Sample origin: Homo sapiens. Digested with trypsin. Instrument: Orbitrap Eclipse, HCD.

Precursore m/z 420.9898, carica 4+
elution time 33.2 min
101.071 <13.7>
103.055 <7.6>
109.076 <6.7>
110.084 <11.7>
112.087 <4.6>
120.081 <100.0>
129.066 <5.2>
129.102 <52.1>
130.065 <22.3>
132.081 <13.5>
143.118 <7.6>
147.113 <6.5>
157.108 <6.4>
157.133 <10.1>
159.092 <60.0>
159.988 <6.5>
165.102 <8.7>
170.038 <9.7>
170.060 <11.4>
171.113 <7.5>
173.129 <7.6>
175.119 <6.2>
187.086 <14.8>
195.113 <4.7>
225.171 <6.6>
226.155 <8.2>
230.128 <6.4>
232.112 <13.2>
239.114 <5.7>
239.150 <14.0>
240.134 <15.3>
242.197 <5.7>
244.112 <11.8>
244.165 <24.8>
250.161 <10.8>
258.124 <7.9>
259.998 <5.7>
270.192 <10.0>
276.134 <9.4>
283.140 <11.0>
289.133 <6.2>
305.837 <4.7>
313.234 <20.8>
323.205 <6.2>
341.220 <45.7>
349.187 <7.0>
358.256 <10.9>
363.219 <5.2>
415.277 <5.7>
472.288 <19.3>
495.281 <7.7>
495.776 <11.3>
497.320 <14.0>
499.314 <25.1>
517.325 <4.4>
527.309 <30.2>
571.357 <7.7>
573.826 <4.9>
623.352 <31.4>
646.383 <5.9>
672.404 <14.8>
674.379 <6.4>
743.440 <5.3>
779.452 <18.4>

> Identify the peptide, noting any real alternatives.
RLAWFQQKPGQPPK (firm, 99%)

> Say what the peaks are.
y1 = 147.11, y2 = 244.17, y3 = 341.22, y3(2+) = 171.11, y6 = 623.35, b2 = 270.19, b4 = 527.31, b5 = 674.38, y1-H2O = 129.10, y2-H2O = 226.16, y3-H2O = 323.21, y9-NH3(2+) = 495.78, a2 = 242.20, a3 = 313.23, a4 = 499.31, a5 = 646.38, int PP = 195.11, int AW-CO = 230.13, int AW = 258.12, int FQ = 276.13, int PGQ = 283.14, immonium Q = 101.07, immonium R-NH3 = 112.09, immonium F = 120.08, immonium W = 159.09

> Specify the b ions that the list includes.
b2, b4 and b5.

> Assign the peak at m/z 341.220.
The peak at m/z 341.220 is assigned to y3, which represents the last 3 residues (PPK), charge 1+.